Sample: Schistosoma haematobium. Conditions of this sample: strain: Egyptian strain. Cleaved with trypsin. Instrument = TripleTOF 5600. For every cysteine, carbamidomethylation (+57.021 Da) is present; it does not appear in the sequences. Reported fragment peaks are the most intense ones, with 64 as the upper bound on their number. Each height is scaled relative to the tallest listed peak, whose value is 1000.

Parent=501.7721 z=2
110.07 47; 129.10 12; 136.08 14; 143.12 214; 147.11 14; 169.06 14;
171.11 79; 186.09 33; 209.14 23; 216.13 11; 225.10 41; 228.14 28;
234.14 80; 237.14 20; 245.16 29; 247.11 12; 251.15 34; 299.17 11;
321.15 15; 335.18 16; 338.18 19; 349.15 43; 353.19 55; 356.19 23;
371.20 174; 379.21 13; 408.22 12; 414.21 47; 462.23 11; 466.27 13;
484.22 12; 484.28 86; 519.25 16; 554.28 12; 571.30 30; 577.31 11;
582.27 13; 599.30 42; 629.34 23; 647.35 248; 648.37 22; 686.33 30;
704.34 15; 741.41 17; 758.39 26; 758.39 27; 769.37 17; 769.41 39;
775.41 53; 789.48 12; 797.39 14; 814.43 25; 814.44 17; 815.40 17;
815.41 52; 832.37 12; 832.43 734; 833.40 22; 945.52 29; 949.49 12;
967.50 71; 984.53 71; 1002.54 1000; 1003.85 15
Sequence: GLGQYLHSK
P(correct): 0.99
Modified residues: none; Formula: C45H71N13O13; Calculated mass: 1001.5294 Da; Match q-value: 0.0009; Residues the ladder does not order: none
Fragment matches:
110.07  imm. H
129.10  y1-H2O
136.08  imm. Y
143.12  a2
147.11  y1
171.11  b2
186.09  internal GQ
216.13  y2-H2O
225.10  internal HS
228.14  b3
234.14  y2
251.15  internal LH
299.17  internal LGQ
338.18  b4-H2O
349.15  internal GQY
353.19  y3-H2O
356.19  b4
371.20  y3
379.21  y6-H2O^2
414.21  internal YLH
462.23  internal LGQY
466.27  y4-H2O
484.28  y4
519.25  b5
629.34  y5-H2O
647.35  y5
741.41  a7
758.39  y6-NH3
769.41  b7
775.41  y6
814.43  y7-H2O
815.40  y7-NH3
832.43  y7
945.52  y8
1002.54  precursor